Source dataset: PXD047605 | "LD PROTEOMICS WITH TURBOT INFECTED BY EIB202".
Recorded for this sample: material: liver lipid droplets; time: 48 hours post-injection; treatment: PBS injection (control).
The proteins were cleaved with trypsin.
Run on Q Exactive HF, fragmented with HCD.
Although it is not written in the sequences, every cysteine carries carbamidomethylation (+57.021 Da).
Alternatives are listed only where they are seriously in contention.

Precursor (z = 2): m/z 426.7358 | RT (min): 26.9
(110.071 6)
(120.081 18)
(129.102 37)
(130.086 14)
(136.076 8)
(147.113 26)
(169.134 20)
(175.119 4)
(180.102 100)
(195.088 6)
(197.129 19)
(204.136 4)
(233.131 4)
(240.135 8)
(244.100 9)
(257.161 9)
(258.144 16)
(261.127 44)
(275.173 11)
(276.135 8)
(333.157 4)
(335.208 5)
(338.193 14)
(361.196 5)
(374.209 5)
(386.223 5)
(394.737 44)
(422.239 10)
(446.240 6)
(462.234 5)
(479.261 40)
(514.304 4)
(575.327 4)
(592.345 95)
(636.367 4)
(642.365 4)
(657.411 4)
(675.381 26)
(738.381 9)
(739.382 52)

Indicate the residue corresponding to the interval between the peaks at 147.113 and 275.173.
The residue mass of glutamine (Q) is 128.059, which matches the gap of 128.060.

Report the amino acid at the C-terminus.
Lysine, i.e. K.

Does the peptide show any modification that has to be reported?
Yes. Mods: oxidation on M2.

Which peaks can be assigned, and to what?
147.113 y1 +K, 275.173 y2 +Q, 422.239 y3 +F, 479.261 y4 +G, 240.135 y4++, 592.345 y5 +L, 739.382 y6 +M[Oxidation], 261.127 b2 +LM[Oxidation], 374.209 b3 +L, 129.102 y1-H2O, 130.086 y1-NH3, 257.161 y2-H2O, 258.144 y2-NH3, 462.234 y4-NH3, 675.381 y6-CH4SO, 197.129 b2-CH4SO, 514.304 b5-CH4SO, 642.365 b6-CH4SO, 233.131 a2, 394.737 precursor-CH4SO++, 276.135 int FQ, 333.157 int GFQ, 446.240 int LGFQ, 120.081 imm. F

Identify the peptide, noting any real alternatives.
- LM[Oxidation]LGFQK: 0.99